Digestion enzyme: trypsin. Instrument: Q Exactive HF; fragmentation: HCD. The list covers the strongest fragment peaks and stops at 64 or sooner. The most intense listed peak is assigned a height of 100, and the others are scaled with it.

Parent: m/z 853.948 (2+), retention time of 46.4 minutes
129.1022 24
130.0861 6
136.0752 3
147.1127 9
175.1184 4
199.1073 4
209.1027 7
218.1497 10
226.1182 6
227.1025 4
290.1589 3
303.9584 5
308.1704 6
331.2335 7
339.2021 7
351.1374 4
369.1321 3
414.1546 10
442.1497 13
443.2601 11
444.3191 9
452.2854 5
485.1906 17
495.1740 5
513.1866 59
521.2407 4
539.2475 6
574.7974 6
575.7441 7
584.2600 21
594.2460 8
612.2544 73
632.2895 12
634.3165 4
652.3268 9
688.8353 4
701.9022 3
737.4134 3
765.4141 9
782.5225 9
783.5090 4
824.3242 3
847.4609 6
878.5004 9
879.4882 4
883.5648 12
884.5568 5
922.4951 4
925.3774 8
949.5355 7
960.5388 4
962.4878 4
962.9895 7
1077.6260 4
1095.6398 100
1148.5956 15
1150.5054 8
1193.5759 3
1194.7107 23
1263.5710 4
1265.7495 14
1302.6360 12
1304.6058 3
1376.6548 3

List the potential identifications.
1) GSC[Carbamidomethyl]HAVPDTPQILLAK, 0.99

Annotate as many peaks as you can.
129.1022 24 y1-H2O
130.0861 6 y1-NH3
136.0752 3 none
147.1127 9 y1
175.1184 4 none
199.1073 4 int. TP
209.1027 7 int. HA
218.1497 10 y2
226.1182 6 int. PQ
227.1025 4 none
290.1589 3 none
303.9584 5 none
308.1704 6 int. HAV
331.2335 7 y3
339.2021 7 int. PQI
351.1374 4 none
369.1321 3 int. C[Carbamidomethyl]HA
414.1546 10 a4
442.1497 13 b4
443.2601 11 none
444.3191 9 y4
452.2854 5 int. PQIL
485.1906 17 a5
495.1740 5 b5-H2O
513.1866 59 b5
521.2407 4 none
539.2475 6 int. PDTPQ
574.7974 6 none
575.7441 7 b11++
584.2600 21 a6
594.2460 8 b6-H2O
612.2544 73 b6
632.2895 12 b12++
634.3165 4 none
652.3268 9 int. PDTPQI
688.8353 4 b13++
701.9022 3 y13++
737.4134 3 none
765.4141 9 none
782.5225 9 y7
783.5090 4 none
824.3242 3 b8
847.4609 6 none
878.5004 9 none
879.4882 4 none
883.5648 12 y8
884.5568 5 none
922.4951 4 none
925.3774 8 b9
949.5355 7 none
960.5388 4 none
962.4878 4 none
962.9895 7 none
1077.6260 4 y10-H2O
1095.6398 100 y10
1148.5956 15 none
1150.5054 8 b11
1193.5759 3 none
1194.7107 23 y11
1263.5710 4 b12
1265.7495 14 y12
1302.6360 12 none
1304.6058 3 none
1376.6548 3 b13

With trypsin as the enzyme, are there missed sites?
Missed sites: 0.